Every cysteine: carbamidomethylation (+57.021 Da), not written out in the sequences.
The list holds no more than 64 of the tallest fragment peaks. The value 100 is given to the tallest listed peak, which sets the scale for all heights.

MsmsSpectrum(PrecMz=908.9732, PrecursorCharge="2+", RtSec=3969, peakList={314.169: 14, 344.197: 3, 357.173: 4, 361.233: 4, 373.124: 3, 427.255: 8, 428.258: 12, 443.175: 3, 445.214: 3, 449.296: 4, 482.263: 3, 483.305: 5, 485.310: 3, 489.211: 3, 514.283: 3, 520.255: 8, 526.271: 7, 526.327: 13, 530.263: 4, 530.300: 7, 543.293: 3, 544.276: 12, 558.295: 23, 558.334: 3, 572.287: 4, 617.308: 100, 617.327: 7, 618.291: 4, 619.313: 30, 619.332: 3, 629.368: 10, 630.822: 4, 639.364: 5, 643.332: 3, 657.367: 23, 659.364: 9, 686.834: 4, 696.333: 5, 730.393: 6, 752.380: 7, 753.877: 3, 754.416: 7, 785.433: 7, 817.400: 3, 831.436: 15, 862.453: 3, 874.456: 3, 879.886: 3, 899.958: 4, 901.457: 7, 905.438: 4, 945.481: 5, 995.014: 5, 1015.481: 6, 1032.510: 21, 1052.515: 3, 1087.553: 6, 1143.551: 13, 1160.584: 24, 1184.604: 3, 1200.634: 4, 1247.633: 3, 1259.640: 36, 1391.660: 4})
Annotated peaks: 314.169 [b3], 427.255 [b4], 520.255 [y4], 530.300 [a5], 558.295 [b5], 572.287 [y10-NH3²⁺], 617.308 [y5], 629.368 [a6], 639.364 [b6-H2O], 657.367 [b6], 686.834 [y12-H2O²⁺], 730.393 [y6], 752.380 [y13²⁺], 785.433 [b7], 831.436 [y7], 899.958 [parent-H2O²⁺], 945.481 [y8], 1015.481 [y9-NH3], 1032.510 [y9], 1087.553 [b10], 1143.551 [y10-NH3], 1160.584 [y10], 1200.634 [b11], 1259.640 [y11]
Suggested sequence: ALELMVQSNTLPCNVK
Match confidence: 99%
Mods: only the fixed ones
Backbone bonds with an ion: 10 of 15
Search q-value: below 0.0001
Protein's organism: Flavobacterium johnsoniae
Neutral mass: 1815.932 Da

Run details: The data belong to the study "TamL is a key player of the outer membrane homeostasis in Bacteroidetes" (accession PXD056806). Sample organism: Flavobacterium johnsoniae. The enzyme used for digestion was trypsin. Instrument for these spectra: timsTOF Pro.